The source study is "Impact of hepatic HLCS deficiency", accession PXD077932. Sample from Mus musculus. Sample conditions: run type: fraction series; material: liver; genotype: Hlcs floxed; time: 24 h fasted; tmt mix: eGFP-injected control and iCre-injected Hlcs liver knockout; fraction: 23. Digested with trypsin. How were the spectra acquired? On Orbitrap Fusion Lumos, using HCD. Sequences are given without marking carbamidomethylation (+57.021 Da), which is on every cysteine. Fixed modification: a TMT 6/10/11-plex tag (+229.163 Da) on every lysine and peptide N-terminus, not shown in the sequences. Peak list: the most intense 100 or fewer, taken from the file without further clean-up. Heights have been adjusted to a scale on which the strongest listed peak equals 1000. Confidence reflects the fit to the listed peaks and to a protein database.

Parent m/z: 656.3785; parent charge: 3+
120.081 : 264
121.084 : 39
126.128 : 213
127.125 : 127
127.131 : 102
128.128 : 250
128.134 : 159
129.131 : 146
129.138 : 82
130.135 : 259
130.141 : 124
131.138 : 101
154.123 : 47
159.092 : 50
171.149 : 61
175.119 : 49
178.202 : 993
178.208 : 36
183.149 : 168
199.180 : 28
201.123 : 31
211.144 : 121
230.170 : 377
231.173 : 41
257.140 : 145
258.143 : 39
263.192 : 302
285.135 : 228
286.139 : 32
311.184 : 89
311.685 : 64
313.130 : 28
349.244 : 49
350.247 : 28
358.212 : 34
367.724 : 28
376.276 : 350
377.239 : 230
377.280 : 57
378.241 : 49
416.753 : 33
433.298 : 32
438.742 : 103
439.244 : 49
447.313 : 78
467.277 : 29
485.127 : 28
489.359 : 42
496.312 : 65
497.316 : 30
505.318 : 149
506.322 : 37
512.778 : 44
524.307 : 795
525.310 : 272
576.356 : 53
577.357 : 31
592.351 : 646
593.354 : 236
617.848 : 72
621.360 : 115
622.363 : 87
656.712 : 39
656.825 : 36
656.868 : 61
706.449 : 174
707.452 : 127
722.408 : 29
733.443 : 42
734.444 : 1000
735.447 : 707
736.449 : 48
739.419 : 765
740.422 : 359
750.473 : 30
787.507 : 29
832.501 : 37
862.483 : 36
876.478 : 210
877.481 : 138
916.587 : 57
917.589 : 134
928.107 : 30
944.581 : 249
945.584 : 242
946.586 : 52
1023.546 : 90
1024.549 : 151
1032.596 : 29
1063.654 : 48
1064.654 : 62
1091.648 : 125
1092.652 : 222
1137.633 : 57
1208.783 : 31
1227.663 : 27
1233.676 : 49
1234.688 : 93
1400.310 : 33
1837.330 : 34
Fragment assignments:
m/z 376.276: y_1+ +K
m/z 505.318: y_2+ +E
m/z 592.351: y_3+ +S
m/z 739.419: y_4+ +F
m/z 876.478: y_5+ +H
m/z 438.742: y_5++
m/z 1023.546: y_6+ +F
m/z 1233.676: y_8+ +PI
m/z 722.408: y_10++ +PI
m/z 377.239: b_1+ +F
m/z 524.307: b_2+ +F
m/z 621.360: b_3+ +P
m/z 734.444: b_4+ +I
m/z 944.581: b_6+ +PI
m/z 1091.648: b_7+ +F
m/z 349.244: a_1+
m/z 496.312: a_2+
m/z 706.449: a_4+
m/z 916.587: a_6+
m/z 1063.654: a_7+
m/z 183.149: internal-PI-CO
m/z 211.144: internal-PI
m/z 257.140: internal-FH-CO
m/z 285.135: internal-FH
m/z 358.212: internal-FPI
m/z 120.081: immonium F
m/z 230.170: tag ion
m/z 126.128: tag reporter
m/z 127.125: tag reporter
m/z 127.131: tag reporter
m/z 128.128: tag reporter
m/z 128.134: tag reporter
m/z 129.131: tag reporter
m/z 129.138: tag reporter
m/z 130.135: tag reporter
m/z 130.141: tag reporter
m/z 131.138: tag reporter
m/z 121.084: immonium F iso1
m/z 231.173: tag ion iso1
m/z 258.143: internal-FH-CO iso1
m/z 286.139: internal-FH iso1
m/z 377.280: y_1+ iso1
m/z 378.241: b_1+ iso1
m/z 439.244: y_5++ iso1
m/z 497.316: a_2+ iso1
m/z 506.322: y_2+ iso1
m/z 525.310: b_2+ iso1
m/z 593.354: y_3+ iso1
m/z 622.363: b_3+ iso1
m/z 707.452: a_4+ iso1
m/z 735.447: b_4+ iso1
m/z 736.449: b_4+ iso2
m/z 740.422: y_4+ iso1
m/z 877.481: y_5+ iso1
m/z 945.584: b_6+ iso1
m/z 946.586: b_6+ iso2
m/z 1064.654: a_7+ iso1
Proposed sequence: FFPIPIFHFSEK [high, 99%]
Mods: only the fixed ones | Elemental formula: C94[13C]8H145N17[15N]2O20 | Cleavages seen: 10 of 11 | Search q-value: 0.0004 | Protein match: Complement component C6 (C6, E9Q6D8) | Residues: 278-289 | Taxon: Mus musculus | Measured neutral mass: 1966.114 Da